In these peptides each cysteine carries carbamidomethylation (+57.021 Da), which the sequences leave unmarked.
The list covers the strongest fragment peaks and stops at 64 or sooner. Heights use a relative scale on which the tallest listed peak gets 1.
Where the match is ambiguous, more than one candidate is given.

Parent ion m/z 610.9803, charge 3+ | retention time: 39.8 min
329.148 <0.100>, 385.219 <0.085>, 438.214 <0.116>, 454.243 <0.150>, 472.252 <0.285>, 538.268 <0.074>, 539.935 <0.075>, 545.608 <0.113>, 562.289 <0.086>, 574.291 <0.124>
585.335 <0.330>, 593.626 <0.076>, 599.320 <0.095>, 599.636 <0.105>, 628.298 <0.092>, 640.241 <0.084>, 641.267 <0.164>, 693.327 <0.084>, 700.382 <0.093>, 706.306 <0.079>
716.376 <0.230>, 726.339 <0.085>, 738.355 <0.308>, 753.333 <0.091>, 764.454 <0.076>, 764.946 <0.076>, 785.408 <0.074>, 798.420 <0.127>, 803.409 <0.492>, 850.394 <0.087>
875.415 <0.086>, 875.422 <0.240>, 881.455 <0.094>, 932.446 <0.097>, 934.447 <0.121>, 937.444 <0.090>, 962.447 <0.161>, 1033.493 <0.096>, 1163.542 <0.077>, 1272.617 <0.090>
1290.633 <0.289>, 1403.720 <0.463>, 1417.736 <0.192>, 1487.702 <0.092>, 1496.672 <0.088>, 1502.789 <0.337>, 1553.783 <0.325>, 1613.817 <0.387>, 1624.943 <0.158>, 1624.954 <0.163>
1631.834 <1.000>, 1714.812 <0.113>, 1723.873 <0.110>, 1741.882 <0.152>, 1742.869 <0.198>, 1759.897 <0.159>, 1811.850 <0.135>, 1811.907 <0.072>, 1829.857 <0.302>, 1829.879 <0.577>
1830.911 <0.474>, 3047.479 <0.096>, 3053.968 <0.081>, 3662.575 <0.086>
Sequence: AQEVLKETESMISHTK
Confidence: very high, 99%
PTMs: none
Chemical formula: C77H131N21O28S
Explained intensity: 44%
Bond coverage: 12 of 15
Residues whose order the peaks leave open: K6-E7, H14-K16
Fragment assignments:
| m/z | ion |
|---|---|
| 329.148 | b3+ |
| 385.219 | y3+ |
| 454.243 | y4-H2O+ |
| 472.252 | y4+ |
| 585.335 | y5+ |
| 716.376 | y6+ |
| 803.409 | y7+ |
| 932.446 | y8+ |
| 1033.493 | y9+ |
| 1272.617 | y11-H2O+ |
| 1290.633 | y11+ |
| 1403.720 | y12+ |
| 1502.789 | y13+ |
| 1613.817 | y14-H2O+ |
| 1631.834 | y14+ |
| 1741.882 | y15-H2O+ |
| 1742.869 | y15-NH3+ |
| 1759.897 | y15+ |

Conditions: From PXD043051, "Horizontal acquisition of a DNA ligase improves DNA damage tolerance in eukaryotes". The analysed material came from Adineta vaga. Conditions of this sample: material: whole animal soluble protein extract. The peptides result from digestion with trypsin. Recorded on timsTOF Pro.